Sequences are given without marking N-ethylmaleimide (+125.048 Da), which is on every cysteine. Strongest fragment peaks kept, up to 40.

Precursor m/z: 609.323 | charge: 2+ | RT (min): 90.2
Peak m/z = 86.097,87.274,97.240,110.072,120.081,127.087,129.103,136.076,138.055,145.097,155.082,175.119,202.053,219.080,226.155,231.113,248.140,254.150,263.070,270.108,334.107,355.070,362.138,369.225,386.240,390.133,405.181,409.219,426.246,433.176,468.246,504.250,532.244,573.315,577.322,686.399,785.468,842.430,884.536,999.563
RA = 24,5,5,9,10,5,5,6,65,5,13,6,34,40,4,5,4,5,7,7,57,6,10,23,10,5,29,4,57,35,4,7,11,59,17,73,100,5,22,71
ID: AM[Oxidation]DVVLFGPPR
Probability: 99%
Close rivals: none
PTMs: oxidation on M2
Cleavages seen: 8 of 10
Precursor neutral mass: 1216.631 Da
Residues the ladder does not order: A1-M2
What each peak is: imm L/I = 86.097, imm F = 120.081, b2-64 = 155.082, y1 = 175.119, b2 = 219.080, M[Oxidation]D internal = 263.070, b3-64 = 270.108, b3 = 334.107, M[Oxidation]DV internal = 362.138, y3 = 369.225, a4 = 405.181, y4-17 = 409.219, y4 = 426.246, b4 = 433.176, b5-64 = 468.246, a5 = 504.250, b5 = 532.244, y5 = 573.315, parent-64^2 = 577.322, y6 = 686.399, y7 = 785.468, y8 = 884.536, y9 = 999.563

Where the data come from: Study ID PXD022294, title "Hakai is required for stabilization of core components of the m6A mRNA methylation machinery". The sample derives from Drosophila melanogaster. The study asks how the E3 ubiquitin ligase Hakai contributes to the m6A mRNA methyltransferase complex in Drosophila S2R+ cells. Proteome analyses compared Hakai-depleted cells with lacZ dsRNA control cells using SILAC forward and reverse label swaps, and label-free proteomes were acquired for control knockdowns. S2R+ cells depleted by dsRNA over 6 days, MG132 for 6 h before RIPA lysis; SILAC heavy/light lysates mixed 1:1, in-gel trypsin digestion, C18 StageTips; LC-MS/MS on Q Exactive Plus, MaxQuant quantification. Recorded for this sample: strain: S2R+; material: cells; silac mix: Hakai knockdown (heavy) vs lacZ control knockdown (light), forward. The proteins were cleaved with trypsin. Spectra from Q Exactive Plus, fragmentation method HCD.